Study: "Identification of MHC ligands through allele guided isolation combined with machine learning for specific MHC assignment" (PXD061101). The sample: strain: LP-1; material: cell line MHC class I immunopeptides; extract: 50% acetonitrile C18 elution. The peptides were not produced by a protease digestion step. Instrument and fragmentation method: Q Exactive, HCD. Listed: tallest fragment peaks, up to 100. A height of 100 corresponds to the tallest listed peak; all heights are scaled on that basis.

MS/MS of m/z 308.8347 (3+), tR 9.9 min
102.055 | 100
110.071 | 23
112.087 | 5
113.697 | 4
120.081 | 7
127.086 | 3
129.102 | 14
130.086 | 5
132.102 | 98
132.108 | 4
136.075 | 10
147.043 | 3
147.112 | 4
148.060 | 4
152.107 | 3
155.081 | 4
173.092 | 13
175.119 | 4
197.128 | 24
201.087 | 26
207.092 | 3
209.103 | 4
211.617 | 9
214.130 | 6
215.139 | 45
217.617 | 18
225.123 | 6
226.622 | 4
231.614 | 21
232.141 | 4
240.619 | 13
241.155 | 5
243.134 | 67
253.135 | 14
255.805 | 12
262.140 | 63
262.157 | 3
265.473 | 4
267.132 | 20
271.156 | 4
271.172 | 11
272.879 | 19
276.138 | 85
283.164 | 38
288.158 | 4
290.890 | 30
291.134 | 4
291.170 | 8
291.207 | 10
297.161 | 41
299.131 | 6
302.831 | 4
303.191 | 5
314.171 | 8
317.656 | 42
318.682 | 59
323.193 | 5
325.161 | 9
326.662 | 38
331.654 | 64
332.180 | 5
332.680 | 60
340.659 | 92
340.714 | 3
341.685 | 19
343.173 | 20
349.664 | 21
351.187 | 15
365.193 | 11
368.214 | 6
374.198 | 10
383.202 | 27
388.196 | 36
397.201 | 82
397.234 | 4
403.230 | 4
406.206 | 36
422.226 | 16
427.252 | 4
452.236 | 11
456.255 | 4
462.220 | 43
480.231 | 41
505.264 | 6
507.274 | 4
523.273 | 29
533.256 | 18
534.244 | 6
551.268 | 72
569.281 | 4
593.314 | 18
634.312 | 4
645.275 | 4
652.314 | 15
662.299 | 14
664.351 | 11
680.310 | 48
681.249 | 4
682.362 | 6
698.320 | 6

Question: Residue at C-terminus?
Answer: Residue: leucine or isoleucine (L/I).

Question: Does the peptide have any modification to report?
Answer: Negative.

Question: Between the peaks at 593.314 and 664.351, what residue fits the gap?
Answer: The distance between the peaks is 71.037, which fits the residue mass of alanine (A), 71.037.

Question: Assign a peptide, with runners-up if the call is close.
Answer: LEGRHAEL
Confidence: very strong

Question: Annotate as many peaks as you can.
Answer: immonium E 102.055, y1 132.102, b7^2 397.201, b2 243.134, b6^2 332.680, a2 215.139, b5^2 297.161, int EGRH 480.231, y7^2 406.206, b7-H2O^2 388.196, immonium H 110.071, int EGR 343.173, y6^2 341.685, b5 593.314, int GRHA 422.226, int GRH 351.187, b6 664.351, int EGR-H2O 325.161, y3-H2O 314.171, y6 682.362, b2-H2O 225.123, immonium R-NH3 112.087, y3 332.180, b4 456.255, b5-H2O^2 288.158, prec-H2O^3 302.831

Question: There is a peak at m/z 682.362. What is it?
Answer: What appears at m/z 682.362 is y6, namely the last 6 residues (GRHAEL), charge 1+.